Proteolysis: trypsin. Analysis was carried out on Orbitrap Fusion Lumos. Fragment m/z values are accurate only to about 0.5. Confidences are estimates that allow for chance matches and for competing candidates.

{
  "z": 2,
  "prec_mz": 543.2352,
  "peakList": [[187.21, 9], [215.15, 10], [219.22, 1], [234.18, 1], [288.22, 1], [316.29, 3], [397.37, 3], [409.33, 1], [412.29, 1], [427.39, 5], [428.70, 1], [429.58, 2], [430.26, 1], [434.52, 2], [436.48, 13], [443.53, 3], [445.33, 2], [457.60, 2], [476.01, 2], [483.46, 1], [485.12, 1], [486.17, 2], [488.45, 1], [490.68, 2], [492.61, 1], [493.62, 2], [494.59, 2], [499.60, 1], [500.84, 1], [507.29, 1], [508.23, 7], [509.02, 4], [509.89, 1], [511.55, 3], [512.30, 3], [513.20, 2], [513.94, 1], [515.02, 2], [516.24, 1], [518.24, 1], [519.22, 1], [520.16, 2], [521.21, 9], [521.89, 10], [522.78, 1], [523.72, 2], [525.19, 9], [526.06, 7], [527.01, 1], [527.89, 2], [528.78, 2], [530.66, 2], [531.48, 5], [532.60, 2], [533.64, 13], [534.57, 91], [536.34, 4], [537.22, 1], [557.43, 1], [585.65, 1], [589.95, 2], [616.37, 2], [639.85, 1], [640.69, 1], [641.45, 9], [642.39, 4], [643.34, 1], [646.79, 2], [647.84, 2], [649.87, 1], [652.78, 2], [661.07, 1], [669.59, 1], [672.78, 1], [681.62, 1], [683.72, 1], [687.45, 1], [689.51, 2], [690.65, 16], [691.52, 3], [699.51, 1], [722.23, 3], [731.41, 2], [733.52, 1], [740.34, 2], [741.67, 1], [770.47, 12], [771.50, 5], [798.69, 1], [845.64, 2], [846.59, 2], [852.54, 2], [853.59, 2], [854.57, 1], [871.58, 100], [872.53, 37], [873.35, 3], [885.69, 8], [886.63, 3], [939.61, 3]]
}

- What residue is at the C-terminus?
  Lysine, i.e. K.

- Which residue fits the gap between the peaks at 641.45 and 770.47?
  Difference 129.02, in line with glutamate (E) (residue mass 129.04).

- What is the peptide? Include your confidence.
  DVTEDEYSK (confidence 99%)

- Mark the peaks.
  a2 187.21, b2 215.15, b3 316.29, y3 397.37, y7++ 436.48, b4 445.33, y4-H2O 508.23, p-H2O++ 534.57, y5 641.45, y5 isotope 642.39, y6 770.47, y6 isotope 771.50, b7 852.54, y7 871.58, y7 isotope 872.53, b8 939.61

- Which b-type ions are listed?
  b2, b3, b4, b7 and b8.